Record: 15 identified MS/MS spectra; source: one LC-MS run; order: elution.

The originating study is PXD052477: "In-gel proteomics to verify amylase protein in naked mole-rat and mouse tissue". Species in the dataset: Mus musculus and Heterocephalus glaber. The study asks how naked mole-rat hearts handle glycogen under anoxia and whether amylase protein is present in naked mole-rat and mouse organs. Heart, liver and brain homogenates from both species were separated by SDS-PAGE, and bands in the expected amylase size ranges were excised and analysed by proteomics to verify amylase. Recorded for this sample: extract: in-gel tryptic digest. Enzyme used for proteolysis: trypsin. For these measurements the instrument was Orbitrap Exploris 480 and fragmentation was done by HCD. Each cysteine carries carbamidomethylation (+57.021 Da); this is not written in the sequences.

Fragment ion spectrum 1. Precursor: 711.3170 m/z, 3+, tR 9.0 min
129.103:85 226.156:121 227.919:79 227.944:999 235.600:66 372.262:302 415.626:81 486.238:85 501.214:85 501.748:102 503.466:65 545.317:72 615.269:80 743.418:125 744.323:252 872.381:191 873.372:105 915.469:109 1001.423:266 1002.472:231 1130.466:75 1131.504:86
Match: AREEEEQEESGDGAAGDPKK, probability 0.90
Theoretical neutral mass: 2130.9301 Da
Precursor error: -0.5 ppm
Intensity explained: 58%
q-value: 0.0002
Species: Heterocephalus glaber
Annotated peaks: 129.103: y1-H2O+; 226.156: PK internal; 372.262: y3+; 486.238: b4+; 501.214: b8++; 501.748: y11++; 615.269: b5+; 743.418: y8+; 744.323: b6+; 872.381: b7+; 915.469: y10+; 1001.423: b8+; 1002.472: y11+; 1130.466: b9+

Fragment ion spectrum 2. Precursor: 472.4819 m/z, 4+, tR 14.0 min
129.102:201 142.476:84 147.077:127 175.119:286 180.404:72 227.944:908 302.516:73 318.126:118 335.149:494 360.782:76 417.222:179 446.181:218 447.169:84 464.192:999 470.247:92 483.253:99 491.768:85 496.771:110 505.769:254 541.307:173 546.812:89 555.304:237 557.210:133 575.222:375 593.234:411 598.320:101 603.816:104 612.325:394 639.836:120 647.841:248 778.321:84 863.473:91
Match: SSEKEKLHAVNAEECR, probability 0.99
Theoretical neutral mass: 1885.8952 Da
Precursor error: +1.7 ppm
Intensity explained: 65%
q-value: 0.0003
Species: Heterocephalus glaber
Annotated peaks: 147.077: a2+; 175.119: y1+; 318.126: y2-NH3+; 335.149: y2+; 446.181: y3-H2O+; 447.169: y3-NH3+; 464.192: y3+; 470.247: b8++; 496.771: b9-H2O++; 505.769: b9++; 555.304: b10++; 575.222: y4-H2O+; 593.234: y4+; 603.816: b11-NH3++; 612.325: b11++; 647.841: b12++; 778.321: y6+

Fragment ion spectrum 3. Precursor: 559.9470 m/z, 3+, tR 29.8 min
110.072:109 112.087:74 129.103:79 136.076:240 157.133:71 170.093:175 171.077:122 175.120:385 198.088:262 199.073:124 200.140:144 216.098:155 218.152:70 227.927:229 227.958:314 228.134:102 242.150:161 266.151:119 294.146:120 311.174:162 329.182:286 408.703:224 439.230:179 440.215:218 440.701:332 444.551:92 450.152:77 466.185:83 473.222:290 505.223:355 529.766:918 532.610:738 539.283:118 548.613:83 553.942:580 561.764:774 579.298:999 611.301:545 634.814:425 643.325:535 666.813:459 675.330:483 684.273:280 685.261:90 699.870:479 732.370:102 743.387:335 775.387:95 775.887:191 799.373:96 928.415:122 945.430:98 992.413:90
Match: QSLQVIESAM(ox)ERDR, probability 0.99
Theoretical neutral mass: 1676.8152 Da
Precursor error: +2.4 ppm
Intensity explained: 67%
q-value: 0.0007
Annotated peaks: 112.087: Imm-R-NH3; 175.120: y1+; 198.088: b2-H2O+; 199.073: b2-NH3+; 200.140: QV-CO internal; 216.098: b2+; 228.134: QV internal; 242.150: LQ internal; 311.174: b3-H2O+; 329.182: b3+; 408.703: y7-CH4SO++; 439.230: b4-H2O+; 440.215: b4-NH3+; 440.701: y7++; 473.222: y8-CH4SO++; 505.223: y8++; 529.766: y9-CH4SO++; 539.283: b5-NH3+; 553.942: precursor-H2O+++; 561.764: y9++; 579.298: y10-CH4SO++; 611.301: y10++; 643.325: y11-CH4SO++; 666.813: y11-NH3++; 675.330: y11++; 743.387: y13-CH4SO++; 775.387: y13++; 992.413: y8-NH3+

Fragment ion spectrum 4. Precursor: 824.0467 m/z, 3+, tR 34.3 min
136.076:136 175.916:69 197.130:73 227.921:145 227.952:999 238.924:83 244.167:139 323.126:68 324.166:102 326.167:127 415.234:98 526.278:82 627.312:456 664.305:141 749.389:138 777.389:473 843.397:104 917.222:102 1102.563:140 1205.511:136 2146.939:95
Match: HVSPDQLPVEYGGTM(ox)TDPDGNPK, probability 0.90
Theoretical neutral mass: 2469.1118 Da
Precursor error: +2.6 ppm
Intensity explained: 54%
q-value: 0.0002
Annotated peaks: 136.076: Imm-Y; 197.130: PV internal; 244.167: y2+; 324.166: b3+; 415.234: y4+; 627.312: y6+; 664.305: b6+; 777.389: b7+; 843.397: y8+; 1102.563: b10+; 1205.511: y12+; 2146.939: y20+

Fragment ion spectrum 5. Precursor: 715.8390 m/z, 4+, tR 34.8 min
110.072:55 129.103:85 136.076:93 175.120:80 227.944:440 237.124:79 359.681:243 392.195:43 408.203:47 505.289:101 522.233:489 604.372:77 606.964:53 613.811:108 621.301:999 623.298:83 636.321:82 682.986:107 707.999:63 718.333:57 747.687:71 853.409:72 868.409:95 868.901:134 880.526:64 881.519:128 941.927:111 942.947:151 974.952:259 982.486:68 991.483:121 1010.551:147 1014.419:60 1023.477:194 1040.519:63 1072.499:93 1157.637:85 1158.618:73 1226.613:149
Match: RSYDVPPPPM(ox)EPDHPFYSNISKDR, probability 0.90
Theoretical neutral mass: 2859.3286 Da
Precursor error: -0.6 ppm
Intensity explained: 55%
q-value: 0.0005
Annotated peaks: 110.072: Imm-H; 136.076: Imm-Y; 175.120: y1+; 359.681: b6++; 408.203: b7++; 522.233: b4+; 613.811: y10++; 621.301: b5+; 942.947: y16-CH4SO++; 974.952: y16++; 982.486: y8+; 991.483: y17-CH4SO++; 1023.477: y17++; 1226.613: y10+

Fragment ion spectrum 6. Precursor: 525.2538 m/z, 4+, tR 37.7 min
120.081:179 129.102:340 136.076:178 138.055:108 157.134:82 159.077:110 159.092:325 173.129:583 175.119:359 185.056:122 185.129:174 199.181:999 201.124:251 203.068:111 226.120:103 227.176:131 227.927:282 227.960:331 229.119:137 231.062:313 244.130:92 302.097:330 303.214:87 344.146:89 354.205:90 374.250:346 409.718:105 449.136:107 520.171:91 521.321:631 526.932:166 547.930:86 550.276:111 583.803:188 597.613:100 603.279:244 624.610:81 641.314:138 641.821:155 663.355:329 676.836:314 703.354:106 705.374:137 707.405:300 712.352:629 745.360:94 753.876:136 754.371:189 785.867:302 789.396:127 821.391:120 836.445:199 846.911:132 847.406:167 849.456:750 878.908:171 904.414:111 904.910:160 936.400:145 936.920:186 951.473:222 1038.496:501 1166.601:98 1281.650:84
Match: LLDDAM(ox)AADKSDEWFAKR, probability 0.99
Theoretical neutral mass: 2096.9837 Da
Precursor error: +1.1 ppm
Intensity explained: 61%
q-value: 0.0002
Species: Heterocephalus glaber
Annotated peaks: 120.081: Imm-F; 159.092: Imm-W; 175.119: y1+; 185.056: SD-H2O internal; 199.181: a2+; 201.124: LD-CO internal; 203.068: SD internal; 227.176: b2+; 229.119: LD internal; 231.062: DD internal; 244.130: DK internal; 302.097: DDA internal; 303.214: y2+; 344.146: LDD internal; 354.205: y5++; 374.250: y3+; 409.718: y6-H2O++; 449.136: DDAM(ox) internal; 521.321: y4+; 547.930: y14+++; 583.803: y9++; 624.610: y16+++; 641.314: y10++; 641.821: y10++ 13C; 676.836: y11++; 703.354: y12-H2O++; 707.405: y5+; 712.352: y12++; 753.876: y13-CH4SO++; 785.867: y13++; 789.396: y14-CH4SO++; 821.391: y14++; 836.445: y6+; 878.908: y15++; 951.473: y7+; 1038.496: y8+; 1166.601: y9+

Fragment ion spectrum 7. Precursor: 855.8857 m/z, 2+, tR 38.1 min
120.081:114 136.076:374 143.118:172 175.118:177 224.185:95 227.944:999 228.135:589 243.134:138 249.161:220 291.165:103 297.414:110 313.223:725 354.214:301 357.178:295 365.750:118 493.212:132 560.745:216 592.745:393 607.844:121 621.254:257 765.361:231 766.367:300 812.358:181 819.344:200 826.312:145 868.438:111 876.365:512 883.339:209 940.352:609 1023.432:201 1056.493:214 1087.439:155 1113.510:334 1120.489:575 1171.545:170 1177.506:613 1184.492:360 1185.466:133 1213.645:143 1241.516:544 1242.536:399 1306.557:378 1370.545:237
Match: IGGIEGPFGGGM(ox)ENM(ox)GR, probability 0.99
Theoretical neutral mass: 1709.7501 Da
Precursor error: +3.9 ppm
Intensity explained: 53%
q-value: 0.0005
Annotated peaks: 120.081: Imm-F; 143.118: a2+; 175.118: y1+; 228.135: b3+; 357.178: GGIE internal; 493.212: y4+; 560.745: y11-CH4SO++; 592.745: y11++; 621.254: y12++; 819.344: y8-CH4SO+; 826.312: y7+; 876.365: y9-CH4SO+; 883.339: y8+; 940.352: y9+; 1023.432: y10-CH4SO+; 1087.439: y10+; 1120.489: y11-CH4SO+; 1177.506: y12-CH4SO+; 1184.492: y11+; 1241.516: y12+; 1370.545: y13+

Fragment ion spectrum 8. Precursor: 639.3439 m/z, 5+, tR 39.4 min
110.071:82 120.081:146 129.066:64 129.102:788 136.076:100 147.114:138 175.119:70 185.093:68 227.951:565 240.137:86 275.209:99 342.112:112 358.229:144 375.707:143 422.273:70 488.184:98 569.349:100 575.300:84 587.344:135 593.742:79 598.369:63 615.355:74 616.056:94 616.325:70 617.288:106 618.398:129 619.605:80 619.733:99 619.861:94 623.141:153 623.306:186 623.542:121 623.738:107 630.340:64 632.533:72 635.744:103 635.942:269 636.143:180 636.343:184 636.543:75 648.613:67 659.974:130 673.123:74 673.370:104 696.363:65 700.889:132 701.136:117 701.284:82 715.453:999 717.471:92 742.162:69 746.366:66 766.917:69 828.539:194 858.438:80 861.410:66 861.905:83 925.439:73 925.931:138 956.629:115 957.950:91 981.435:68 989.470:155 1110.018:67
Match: QTM(ox)QVDEHARPQTSLEQLQKLPPVFKK, probability 0.90
Theoretical neutral mass: 3191.6761 Da
Precursor error: +2.2 ppm
Intensity explained: 53%
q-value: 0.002
Annotated peaks: 110.071: Imm-H; 120.081: Imm-F; 129.102: y1-H2O+; 147.114: y1+; 275.209: y2+; 358.229: y6++; 422.273: y3+; 488.184: b4-NH3+; 569.349: PPVFK internal; 618.398: y5+; 635.744: precursor-H2O^5; 635.942: precursor-NH3^5; 636.143: precursor-NH3^5 13C; 636.343: precursor-NH3^5 13C2; 636.543: precursor-NH3^5 13C3; 701.284: b6-H2O+; 715.453: y6+; 746.366: b19+++; 828.539: y7+; 861.410: b15-NH3++; 861.905: b15-NH3++ 13C; 925.439: b16-H2O++; 925.931: b16-NH3++; 956.629: y8+; 989.470: b17-H2O++; 1110.018: b19-H2O++

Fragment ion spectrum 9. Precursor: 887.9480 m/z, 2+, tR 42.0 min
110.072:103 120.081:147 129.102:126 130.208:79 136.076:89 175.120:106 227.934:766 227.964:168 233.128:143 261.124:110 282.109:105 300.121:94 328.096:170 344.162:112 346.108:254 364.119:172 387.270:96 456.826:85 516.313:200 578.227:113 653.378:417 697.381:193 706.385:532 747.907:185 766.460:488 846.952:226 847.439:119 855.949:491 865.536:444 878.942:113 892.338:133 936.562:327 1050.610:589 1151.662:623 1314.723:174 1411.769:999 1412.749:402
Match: ESM(ox)PYTNAVIHEVLR, probability 0.99
Theoretical neutral mass: 1773.8720 Da
Precursor error: +5.3 ppm
Intensity explained: 71%
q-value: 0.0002
Annotated peaks: 110.072: Imm-H; 136.076: Imm-Y; 175.120: y1+; 233.128: PY-CO internal; 261.124: PY internal; 300.121: b3-CH4SO+; 346.108: b3-H2O+; 364.119: b3+; 387.270: y3+; 516.313: y4+; 653.378: y5+; 697.381: y12-H2O++; 706.385: y12++; 766.460: y6+; 855.949: precursor-CH4SO++; 865.536: y7+; 878.942: precursor-H2O++; 892.338: b8-H2O+; 936.562: y8+; 1050.610: y9+; 1151.662: y10+; 1314.723: y11+; 1411.769: y12+

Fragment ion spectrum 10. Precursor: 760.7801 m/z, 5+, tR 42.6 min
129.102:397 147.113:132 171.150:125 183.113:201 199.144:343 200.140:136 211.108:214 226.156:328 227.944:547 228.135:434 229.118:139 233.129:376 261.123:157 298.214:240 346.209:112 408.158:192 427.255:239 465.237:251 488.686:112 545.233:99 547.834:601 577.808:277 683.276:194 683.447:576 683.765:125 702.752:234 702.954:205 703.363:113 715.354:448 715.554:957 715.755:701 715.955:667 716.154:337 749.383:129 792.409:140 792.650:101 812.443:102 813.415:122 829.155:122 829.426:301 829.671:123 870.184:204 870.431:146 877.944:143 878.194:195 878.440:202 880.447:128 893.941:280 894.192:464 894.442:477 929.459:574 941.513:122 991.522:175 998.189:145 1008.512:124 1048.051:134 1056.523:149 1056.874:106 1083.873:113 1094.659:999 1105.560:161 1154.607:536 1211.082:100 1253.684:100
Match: INPYM(ox)SSPCHIEM(ox)ILTEKEQIVPKPEEEVAQK, probability 0.90
Theoretical neutral mass: 3798.8518 Da
Precursor error: +3.2 ppm
Intensity explained: 37%
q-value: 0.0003
Annotated peaks: 129.102: y1-H2O+; 147.113: y1+; 200.140: a2+; 211.108: b2-NH3+; 228.135: b2+; 346.209: y3+; 465.237: y8++; 577.808: y10++; 703.363: y6+; 715.354: y30^5; 715.554: y30^5 13C; 715.755: y30^5 13C2; 715.955: y30^5 13C3; 812.443: y14++; 929.459: y8+; 991.522: y17++; 1154.607: y10+; 1253.684: y11+
Likely co-fragmented peptide: VVVEPNTVPGVAVIK (2+, m/z 760.96): 199.144: b2+; 298.214: b3+; 427.255: b4+; 683.447: y7+; 1094.659: y11+

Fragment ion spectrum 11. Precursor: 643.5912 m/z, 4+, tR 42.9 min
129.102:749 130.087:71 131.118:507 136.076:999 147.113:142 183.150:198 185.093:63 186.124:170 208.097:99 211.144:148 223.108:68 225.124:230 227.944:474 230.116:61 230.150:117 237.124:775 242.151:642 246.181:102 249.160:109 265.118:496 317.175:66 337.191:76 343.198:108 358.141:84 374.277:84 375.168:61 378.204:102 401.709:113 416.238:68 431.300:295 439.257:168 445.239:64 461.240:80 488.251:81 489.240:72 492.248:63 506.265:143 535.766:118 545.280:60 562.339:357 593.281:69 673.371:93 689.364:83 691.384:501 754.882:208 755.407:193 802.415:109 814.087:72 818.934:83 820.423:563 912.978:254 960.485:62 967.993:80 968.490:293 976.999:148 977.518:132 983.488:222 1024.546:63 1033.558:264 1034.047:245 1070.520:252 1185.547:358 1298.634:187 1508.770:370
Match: IQTYLQSTKPIIDSYEEMGKVK, probability 0.99
Theoretical neutral mass: 2570.3302 Da
Precursor error: +2.1 ppm
Intensity explained: 82%
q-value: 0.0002
Annotated peaks: 129.102: y1-H2O+; 130.087: y1-NH3+; 136.076: Imm-Y; 147.113: y1+; 183.150: PI-CO internal; 186.124: GK internal; 211.144: PI internal; 225.124: b2-NH3+; 230.116: QT internal; 230.150: TK internal; 237.124: TY-CO internal; 242.151: b2+; 246.181: y2+; 265.118: TY internal; 337.191: y6-H2O++; 343.198: b3+; 374.277: y3+; 378.204: TYL internal; 401.709: y7-H2O++; 431.300: y4+; 439.257: PIID internal; 445.239: QSTK internal; 488.251: b4-H2O+; 489.240: b4-NH3+; 492.248: y8++; 506.265: b4+; 535.766: y9++; 562.339: y5+; 593.281: y10++; 673.371: y6-H2O+; 689.364: y18+++; 691.384: y6+; 754.882: y13++; 802.415: y7-H2O+; 818.934: y14++; 820.423: y7+; 912.978: y16++; 967.993: y17-H2O++; 968.490: y17-NH3++; 976.999: y17++; 983.488: y8+; 1024.546: y18-H2O++; 1033.558: y18++; 1070.520: y9+; 1185.547: y10+; 1298.634: y11+; 1508.770: y13+

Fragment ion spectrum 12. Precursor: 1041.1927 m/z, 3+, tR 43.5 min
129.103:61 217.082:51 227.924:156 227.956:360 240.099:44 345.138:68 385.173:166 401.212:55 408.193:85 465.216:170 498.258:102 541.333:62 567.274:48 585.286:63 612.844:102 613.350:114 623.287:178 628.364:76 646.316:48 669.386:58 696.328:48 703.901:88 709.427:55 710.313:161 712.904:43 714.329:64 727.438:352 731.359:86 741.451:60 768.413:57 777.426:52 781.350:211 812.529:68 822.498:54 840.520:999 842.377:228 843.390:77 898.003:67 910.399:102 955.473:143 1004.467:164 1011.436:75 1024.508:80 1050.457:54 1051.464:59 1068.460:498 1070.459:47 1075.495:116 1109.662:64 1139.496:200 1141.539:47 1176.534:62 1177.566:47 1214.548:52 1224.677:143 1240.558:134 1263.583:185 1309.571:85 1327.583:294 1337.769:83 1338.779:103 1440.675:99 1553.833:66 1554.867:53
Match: VSLAEKVIPATDLSEQISTAGTEASGTGNM(ox)K, probability 0.99
Theoretical neutral mass: 3120.5496 Da
Precursor error: +2.1 ppm
Intensity explained: 76%
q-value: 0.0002
Annotated peaks: 129.103: y1-H2O+; 217.082: TD internal; 385.173: PATD internal; 401.212: y4-CH4SO+; 408.193: y3+; 465.216: y4+; 498.258: PATDL internal; 585.286: PATDLS internal; 612.844: b12++; 613.350: b12++ 13C; 623.287: y6+; 628.364: b6+; 646.316: y7-CH4SO+; 669.386: b13++; 703.901: b14-H2O++; 709.427: b7-H2O+; 710.313: y7+; 712.904: b14++; 727.438: b7+; 768.413: b15-H2O++; 777.426: b15++; 781.350: y8+; 812.529: a8+; 822.498: b8-H2O+; 840.520: b8+; 898.003: b17++; 910.399: y9+; 1004.467: y11-CH4SO+; 1011.436: y10+; 1050.457: y11-H2O+; 1051.464: y11-H2O+ 13C; 1068.460: y11+; 1109.662: b11+; 1139.496: y12+; 1141.539: y23++; 1224.677: b12+; 1240.558: y13+; 1263.583: y14-CH4SO+; 1309.571: y14-H2O+; 1327.583: y14+; 1337.769: b13+; 1338.779: b13+ 13C; 1440.675: y15+; 1553.833: b15+

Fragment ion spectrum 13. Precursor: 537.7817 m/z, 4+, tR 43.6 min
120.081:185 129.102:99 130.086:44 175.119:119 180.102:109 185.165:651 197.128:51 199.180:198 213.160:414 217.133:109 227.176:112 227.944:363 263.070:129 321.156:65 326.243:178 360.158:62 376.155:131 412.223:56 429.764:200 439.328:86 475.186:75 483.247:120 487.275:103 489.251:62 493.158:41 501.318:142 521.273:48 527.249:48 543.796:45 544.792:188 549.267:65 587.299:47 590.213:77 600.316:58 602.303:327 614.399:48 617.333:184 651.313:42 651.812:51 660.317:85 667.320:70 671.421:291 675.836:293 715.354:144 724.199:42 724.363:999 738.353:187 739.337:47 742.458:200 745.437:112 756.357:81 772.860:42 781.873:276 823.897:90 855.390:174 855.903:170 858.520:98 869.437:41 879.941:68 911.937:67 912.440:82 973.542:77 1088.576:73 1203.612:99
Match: LVILM(ox)DPFDDDLKQRGEK, probability 0.99
Theoretical neutral mass: 2147.0933 Da
Precursor error: +2.1 ppm
Intensity explained: 70%
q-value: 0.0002
Annotated peaks: 120.081: Imm-F; 129.102: y1-H2O+; 130.086: y1-NH3+; 185.165: a2+; 199.180: IL-CO internal; 213.160: b2+; 227.176: IL internal; 263.070: M(ox)D internal; 326.243: b3+; 360.158: DPF internal; 376.155: LM(ox)D internal; 429.764: y7++; 439.328: b4+; 475.186: DPFD internal; 483.247: y12+++; 487.275: y8++; 493.158: FDDD internal; 544.792: y9++; 590.213: PFDDD internal; 600.316: y5-NH3+; 602.303: y10++; 617.333: y5+; 667.320: y11-NH3++; 675.836: y11++; 715.354: y12-H2O++; 724.363: y12++; 745.437: y6+; 772.860: y13-H2O++; 781.873: y13++; 855.390: y14++; 858.520: y7+; 879.941: y15-CH4SO++; 911.937: y15++; 912.440: y15++ 13C; 973.542: y8+; 1088.576: y9+; 1203.612: y10+

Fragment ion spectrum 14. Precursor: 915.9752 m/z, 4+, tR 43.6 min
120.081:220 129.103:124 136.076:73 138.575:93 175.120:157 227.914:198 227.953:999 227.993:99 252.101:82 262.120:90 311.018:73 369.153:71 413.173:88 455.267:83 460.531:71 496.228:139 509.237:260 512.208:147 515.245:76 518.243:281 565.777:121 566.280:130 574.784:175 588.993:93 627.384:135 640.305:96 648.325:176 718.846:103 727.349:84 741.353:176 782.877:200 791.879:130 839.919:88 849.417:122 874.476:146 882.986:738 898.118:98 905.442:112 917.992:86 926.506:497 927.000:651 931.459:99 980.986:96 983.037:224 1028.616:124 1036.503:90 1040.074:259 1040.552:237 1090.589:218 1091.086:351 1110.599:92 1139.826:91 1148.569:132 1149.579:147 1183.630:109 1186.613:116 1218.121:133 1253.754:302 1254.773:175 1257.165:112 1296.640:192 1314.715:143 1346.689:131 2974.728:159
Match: FNGGGHINHTIFWTNLSPNGGGEPKGELLEAIKR, probability 0.90
Theoretical neutral mass: 3659.8597 Da
Precursor error: +3.3 ppm
Intensity explained: 59%
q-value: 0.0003
Species: Heterocephalus glaber
Annotated peaks: 120.081: Imm-F; 175.120: y1+; 262.120: b2+; 509.237: b10-H2O++; 512.208: PNGGGE internal; 518.243: b10++; 565.777: b11-H2O++; 566.280: b15+++; 574.784: b11++; 588.993: y17+++; 627.384: y11++; 648.325: b12++; 741.353: b13++; 782.877: b14-H2O++; 791.879: b14++; 874.476: y17-NH3++; 882.986: y17++; 905.442: b16++; 917.992: y18-NH3++; 926.506: y18++; 927.000: y18++ 13C; 983.037: y19++; 1028.616: y9+; 1040.074: y20++; 1090.589: y21++; 1091.086: y21++ 13C; 1148.569: b11+; 1149.579: b11+ 13C; 1183.630: y22++; 1253.754: y11+; 1257.165: y23++

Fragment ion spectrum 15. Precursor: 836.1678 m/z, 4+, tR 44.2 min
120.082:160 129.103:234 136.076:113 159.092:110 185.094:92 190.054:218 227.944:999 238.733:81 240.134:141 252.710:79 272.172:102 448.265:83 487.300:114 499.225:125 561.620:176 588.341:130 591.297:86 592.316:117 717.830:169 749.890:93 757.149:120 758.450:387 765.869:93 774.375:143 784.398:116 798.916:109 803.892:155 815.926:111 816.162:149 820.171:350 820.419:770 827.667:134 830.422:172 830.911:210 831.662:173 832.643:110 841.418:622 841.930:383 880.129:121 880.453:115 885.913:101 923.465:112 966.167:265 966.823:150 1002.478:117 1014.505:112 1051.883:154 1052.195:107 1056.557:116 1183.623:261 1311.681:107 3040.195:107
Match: (ac)-M(ox)EKEEETTRELLLPSWQGSGSHGLTIAQR, probability 0.90
Theoretical neutral mass: 3340.6358 Da
Precursor error: +1.9 ppm
Intensity explained: 42%
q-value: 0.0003
Species: Heterocephalus glaber
Annotated peaks: 159.092: Imm-W; 190.054: b1+; 448.265: y8++; 487.300: y4+; 588.341: y5+; 592.316: y12++; 717.830: b11++; 758.450: y7+; 774.375: b12++; 784.398: y15-NH3++; 820.171: precursor-CH4SO++++; 820.419: precursor-CH4SO++++ 13C; 830.911: b13++; 831.662: precursor-H2O++++; 841.418: y16++; 1183.623: y12+; 1311.681: y13+